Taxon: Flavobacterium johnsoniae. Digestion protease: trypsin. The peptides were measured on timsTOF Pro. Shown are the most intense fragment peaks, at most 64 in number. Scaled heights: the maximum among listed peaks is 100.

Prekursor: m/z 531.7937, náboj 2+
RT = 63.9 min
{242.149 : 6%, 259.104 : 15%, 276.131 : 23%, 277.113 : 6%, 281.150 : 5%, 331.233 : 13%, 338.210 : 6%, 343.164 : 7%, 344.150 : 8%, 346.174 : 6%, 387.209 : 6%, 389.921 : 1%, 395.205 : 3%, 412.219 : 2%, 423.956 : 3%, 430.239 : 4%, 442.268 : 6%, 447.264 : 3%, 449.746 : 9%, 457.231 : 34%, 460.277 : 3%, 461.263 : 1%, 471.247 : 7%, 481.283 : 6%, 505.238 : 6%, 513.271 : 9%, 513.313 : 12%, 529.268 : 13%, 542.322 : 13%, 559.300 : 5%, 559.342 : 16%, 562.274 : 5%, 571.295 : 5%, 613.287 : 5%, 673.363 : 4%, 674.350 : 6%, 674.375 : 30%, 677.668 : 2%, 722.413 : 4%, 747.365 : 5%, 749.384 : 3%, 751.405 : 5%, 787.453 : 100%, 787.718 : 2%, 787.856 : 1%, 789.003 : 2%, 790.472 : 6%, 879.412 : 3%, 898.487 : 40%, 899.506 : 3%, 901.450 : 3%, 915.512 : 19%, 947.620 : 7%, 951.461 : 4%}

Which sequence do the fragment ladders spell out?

Taking the precursor at m/z 531.7937 with its charge of 2+, we get a neutral mass of 1061.573 Da.

From a start of water plus a proton (19.018), the y ions read from the C-terminal end:
y ion 331.233: +312.215 = maybe R + R
y ion 460.277: +129.044 = maybe E
y ion 559.342: +99.065 = V
y ion 674.375: +115.033 = D
y ion 787.453: +113.078 = L/I
y ion 915.512: +128.059 = Q
Remaining mass between the last y ion and MH+: 147.07 = F

That gives FQLDV{129.044}{312.215}; these steps do not settle the rest. I and L are not distinguished.

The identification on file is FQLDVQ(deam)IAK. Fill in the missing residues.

129.044 Da is Q(deam), whose residues add up to 129.043.
312.215 Da is IAK, whose residues add up to 312.216.
Whole peptide: calculated 1061.576 Da, measured 1061.573.

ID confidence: almost certain, 99%
Labelled peaks: [(331.233, "y3"), (460.277, "y4"), (559.342, "y5"), (674.375, "y6"), (787.453, "y7"), (915.512, "y8"), (276.131, "b2"), (542.322, "y5-NH3"), (898.487, "y8-NH3"), (449.746, "y8-NH3^2"), (259.104, "b2-NH3"), (242.149, "internal QL"), (457.231, "internal LDVQ(deam)")]